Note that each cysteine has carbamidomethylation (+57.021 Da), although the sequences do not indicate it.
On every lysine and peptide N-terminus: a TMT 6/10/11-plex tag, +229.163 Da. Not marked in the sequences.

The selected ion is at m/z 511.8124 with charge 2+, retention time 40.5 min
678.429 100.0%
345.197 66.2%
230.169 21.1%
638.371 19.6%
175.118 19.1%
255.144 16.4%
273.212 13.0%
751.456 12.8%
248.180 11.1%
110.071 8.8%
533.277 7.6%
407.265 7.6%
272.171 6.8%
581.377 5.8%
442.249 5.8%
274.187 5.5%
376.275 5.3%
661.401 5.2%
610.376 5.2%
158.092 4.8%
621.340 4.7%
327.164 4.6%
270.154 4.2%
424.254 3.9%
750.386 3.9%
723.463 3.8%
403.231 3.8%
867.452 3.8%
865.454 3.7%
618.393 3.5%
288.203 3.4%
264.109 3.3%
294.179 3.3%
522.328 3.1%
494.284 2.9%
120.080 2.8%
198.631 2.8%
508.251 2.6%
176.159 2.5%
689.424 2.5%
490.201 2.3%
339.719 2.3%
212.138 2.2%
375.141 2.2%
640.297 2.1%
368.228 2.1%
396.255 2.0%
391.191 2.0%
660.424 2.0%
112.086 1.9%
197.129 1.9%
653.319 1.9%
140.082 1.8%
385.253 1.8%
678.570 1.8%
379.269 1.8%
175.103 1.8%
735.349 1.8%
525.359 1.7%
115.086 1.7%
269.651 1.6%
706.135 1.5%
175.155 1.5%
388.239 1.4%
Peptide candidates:
- DPPVLPR (prob. 0.90)
Monoisotopic mass: 1021.6123 Da; Error: -2.0 ppm; Matched intensity: 68%; Protein: NudC domain-containing protein 3 (Nudcd3, Q8R1N4); Precursor neutral mass: 1021.610 Da; Order not fixed by the main ion series: P3-V4
Fragment matches:
175.118: y1
272.171: y2
385.253: y3
581.377: y5
678.429: y6
339.719: y6^2+
345.197: b1
442.249: b2
638.371: b4
751.456: b5
158.092: y1-NH3
255.144: y2-NH3
368.228: y3-NH3
661.401: y6-NH3
610.376: a4
723.463: a5
197.129: int. PV
294.179: int. PPV
407.265: int. PPVL
112.086: R-NH3 immonium
230.169: whole tag

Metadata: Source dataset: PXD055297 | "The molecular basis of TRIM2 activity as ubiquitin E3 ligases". The study covers Homo sapiens and Mus musculus. The sample: method: TMT isobaric labelling, high pH reversed-phase fractionation, nanoLC-MS/MS DDA; fraction: fraction 7. The digest was prepared with trypsin. Ions fragmented via HCD.